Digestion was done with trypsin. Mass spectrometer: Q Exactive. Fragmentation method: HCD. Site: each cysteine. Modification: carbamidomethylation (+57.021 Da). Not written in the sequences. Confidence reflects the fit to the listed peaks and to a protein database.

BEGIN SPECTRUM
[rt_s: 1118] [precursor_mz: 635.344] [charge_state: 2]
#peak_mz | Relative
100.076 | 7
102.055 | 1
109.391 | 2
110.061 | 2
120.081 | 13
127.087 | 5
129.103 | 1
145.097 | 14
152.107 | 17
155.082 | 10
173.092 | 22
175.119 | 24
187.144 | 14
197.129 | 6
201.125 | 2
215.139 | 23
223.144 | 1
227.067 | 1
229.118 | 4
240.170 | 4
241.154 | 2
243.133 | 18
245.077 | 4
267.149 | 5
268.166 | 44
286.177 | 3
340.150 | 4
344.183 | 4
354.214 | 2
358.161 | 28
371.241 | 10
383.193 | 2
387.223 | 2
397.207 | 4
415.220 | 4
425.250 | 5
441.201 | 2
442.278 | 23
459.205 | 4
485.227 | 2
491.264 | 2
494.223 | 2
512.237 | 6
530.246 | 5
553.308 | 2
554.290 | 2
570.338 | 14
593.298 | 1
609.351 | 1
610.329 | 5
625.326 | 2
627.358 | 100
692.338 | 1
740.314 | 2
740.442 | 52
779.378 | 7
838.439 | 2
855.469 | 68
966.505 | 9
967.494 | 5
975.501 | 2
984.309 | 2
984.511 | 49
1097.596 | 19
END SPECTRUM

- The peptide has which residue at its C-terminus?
  Arginine (R).

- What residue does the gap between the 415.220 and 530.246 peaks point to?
  The residue mass of aspartate (D) is 115.027, which matches the gap of 115.026.

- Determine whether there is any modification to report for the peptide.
  Yes, the peptide carries crotonylation on K10.

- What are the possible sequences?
  ATLEDLGQAK[Crotonyl]R 99%

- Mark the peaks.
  [(627.36, "y(5)+"), (855.47, "y(7)+"), (740.44, "y(6)+"), (984.51, "y(8)+"), (268.17, "b(3)-H2O+"), (358.16, "int(LED)"), (175.12, "y(1)+"), (215.14, "int(TL)"), (442.28, "y(3)+"), (173.09, "b(2)+"), (1097.60, "y(9)+"), (243.13, "int(LE)"), (187.14, "int(TL-CO)"), (570.34, "y(4)+"), (145.10, "a(2)+"), (371.24, "y(2)+"), (155.08, "b(2)-H2O+"), (966.51, "y(8)-H2O+"), (512.24, "b(5)-H2O+"), (197.13, "int(TL-H2O)"), (610.33, "y(5)-NH3+"), (967.49, "y(8)-NH3+"), (425.25, "y(3)-NH3+"), (530.25, "b(5)+"), (229.12, "int(DL)"), (459.21, "int(TLED)"), (245.08, "int(ED)"), (344.18, "int(TLE)"), (415.22, "b(4)+"), (397.21, "b(4)-H2O+"), (340.15, "int(LED-H2O)"), (286.18, "b(3)+"), (387.22, "a(4)+"), (838.44, "y(7)-NH3+"), (201.13, "int(DL-CO)"), (625.33, "b(6)-H2O+"), (553.31, "y(4)-NH3+"), (354.21, "y(2)-NH3+"), (227.07, "int(ED-H2O)"), (102.06, "imm. E")]

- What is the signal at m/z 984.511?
  What appears at m/z 984.511 is y(8)+, namely the last 8 residues (EDLGQAKR), charge 1+.

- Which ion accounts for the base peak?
  The identity of the m/z 627.358 peak is y(5)+: the last 5 residues (GQAKR), charge 1+.

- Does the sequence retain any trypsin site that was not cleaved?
  No site was missed.